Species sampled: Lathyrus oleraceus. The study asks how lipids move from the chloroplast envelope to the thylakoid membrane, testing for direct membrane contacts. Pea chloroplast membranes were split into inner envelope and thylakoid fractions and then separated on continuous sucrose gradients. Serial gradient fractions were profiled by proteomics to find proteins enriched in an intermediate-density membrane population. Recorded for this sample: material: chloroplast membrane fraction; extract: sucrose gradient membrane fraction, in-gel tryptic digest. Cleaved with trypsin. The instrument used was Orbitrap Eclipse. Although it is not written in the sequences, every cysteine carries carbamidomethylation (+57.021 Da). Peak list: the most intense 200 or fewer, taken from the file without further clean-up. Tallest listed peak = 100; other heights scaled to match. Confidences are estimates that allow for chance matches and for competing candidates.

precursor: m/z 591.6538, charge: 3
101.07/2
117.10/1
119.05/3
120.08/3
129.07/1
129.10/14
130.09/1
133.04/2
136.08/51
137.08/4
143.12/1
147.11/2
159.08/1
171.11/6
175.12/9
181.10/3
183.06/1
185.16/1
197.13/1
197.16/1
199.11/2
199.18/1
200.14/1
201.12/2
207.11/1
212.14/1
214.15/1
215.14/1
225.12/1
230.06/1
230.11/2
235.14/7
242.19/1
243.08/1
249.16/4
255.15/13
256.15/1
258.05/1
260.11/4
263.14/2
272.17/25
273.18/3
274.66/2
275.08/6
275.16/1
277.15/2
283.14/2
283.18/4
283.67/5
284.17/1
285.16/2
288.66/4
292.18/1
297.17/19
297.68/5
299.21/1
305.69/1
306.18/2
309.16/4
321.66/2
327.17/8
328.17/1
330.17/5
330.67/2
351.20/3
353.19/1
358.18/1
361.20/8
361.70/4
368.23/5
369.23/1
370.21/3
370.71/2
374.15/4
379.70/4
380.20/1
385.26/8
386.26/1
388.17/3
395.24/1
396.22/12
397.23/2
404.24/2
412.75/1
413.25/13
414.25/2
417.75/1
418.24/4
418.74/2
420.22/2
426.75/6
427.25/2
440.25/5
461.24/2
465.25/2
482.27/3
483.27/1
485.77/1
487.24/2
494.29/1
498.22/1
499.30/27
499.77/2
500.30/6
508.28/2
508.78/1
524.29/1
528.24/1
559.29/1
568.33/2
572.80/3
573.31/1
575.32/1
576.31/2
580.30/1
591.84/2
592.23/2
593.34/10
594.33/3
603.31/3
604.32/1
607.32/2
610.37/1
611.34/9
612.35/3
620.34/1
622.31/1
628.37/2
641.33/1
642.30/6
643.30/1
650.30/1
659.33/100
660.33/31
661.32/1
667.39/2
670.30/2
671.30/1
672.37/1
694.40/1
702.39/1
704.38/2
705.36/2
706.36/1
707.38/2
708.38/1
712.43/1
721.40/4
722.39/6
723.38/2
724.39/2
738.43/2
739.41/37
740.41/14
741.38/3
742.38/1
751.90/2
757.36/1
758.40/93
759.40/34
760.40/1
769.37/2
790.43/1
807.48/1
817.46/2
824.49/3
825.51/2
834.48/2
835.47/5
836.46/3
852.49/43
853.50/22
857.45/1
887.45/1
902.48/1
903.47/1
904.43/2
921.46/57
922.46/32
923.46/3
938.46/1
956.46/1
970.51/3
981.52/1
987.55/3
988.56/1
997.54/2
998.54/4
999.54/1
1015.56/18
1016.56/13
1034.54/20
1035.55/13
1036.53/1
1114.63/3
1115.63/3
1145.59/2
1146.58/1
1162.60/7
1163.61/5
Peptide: KLGNPTQLYVCNLPR (prob. 0.99)
Mass error: -0.4 ppm | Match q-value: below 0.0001 | Measured neutral mass: 1771.940 Da | Order not shown by the fragments: K1-L2, P5-T6
Labelled peaks:
imm Q: 101.07
imm C(cam): 133.04
imm Y: 136.08
imm Y M+1: 137.08
int. LG-CO: 143.12
int. LG: 171.11
y1: 175.12
int. PT-H2O: 181.10
int. PT: 199.11
int. TQ: 230.11
int. YV-CO: 235.14
b2: 242.19
int. LY-CO: 249.16
y2-NH3: 255.15
y2-NH3 M+1: 256.15
int. VC: 260.11
int. YV: 263.14
y2: 272.17
y2 M+1: 273.18
int. CN: 275.08
int. LY: 277.15
int. LGN: 285.16
b6-H2O^2: 297.17
b6-H2O^2 M+1: 297.68
b3: 299.21
b6^2: 306.18
int. PTQ-H2O: 309.16
y5-NH3^2: 321.66
int. PTQ: 327.17
int. PTQ M+1: 328.17
y5^2: 330.17
y5^2 M+1: 330.67
b7-H2O^2: 361.20
b7-H2O^2 M+1: 361.70
y3-NH3: 368.23
y3-NH3 M+1: 369.23
b7^2: 370.21
b7^2 M+1: 370.71
int. VCN: 374.15
y6^2: 379.70
y6^2 M+1: 380.20
y3: 385.26
y3 M+1: 386.26
int. CNL: 388.17
b4-H2O: 395.24
b4-NH3: 396.22
b4-NH3 M+1: 397.23
b4: 413.25
b4 M+1: 414.25
b8-H2O^2: 417.75
b8-NH3^2: 418.24
b8-NH3^2 M+1: 418.74
b8^2: 426.75
b8^2 M+1: 427.25
int. PTQL: 440.25
y7^2: 461.24
y4-NH3: 482.27
y4: 499.30
b9-NH3^2: 499.77
y4 M+1: 500.30
b9^2: 508.28
b9^2 M+1: 508.78
b6-H2O: 593.34
int. PTQLY: 603.31
int. PTQLY M+1: 604.32
y5-NH3: 642.30
y5-NH3 M+1: 643.30
y5: 659.33
y5 M+1: 660.33
int. PTQLYV: 702.39
b7-H2O: 721.40
b7-NH3: 722.39
b7-NH3 M+1: 723.38
b7: 739.41
b7 M+1: 740.41
y6-NH3: 741.38
y6-NH3 M+1: 742.38
y6: 758.40
y6 M+1: 759.40
y6 M+2: 760.40
a8: 824.49
b8-H2O: 834.48
b8-NH3: 835.47
b8: 852.49
b8 M+1: 853.50
y7-NH3: 904.43
y7: 921.46
y7 M+1: 922.46
y7 M+2: 923.46
b9-H2O: 997.54
b9-NH3: 998.54
b9-NH3 M+1: 999.54
b9: 1015.56
b9 M+1: 1016.56
y8: 1034.54
y8 M+1: 1035.55
b10: 1114.63
b10 M+1: 1115.63
y9-NH3: 1145.59
y9-NH3 M+1: 1146.58
y9: 1162.60
y9 M+1: 1163.61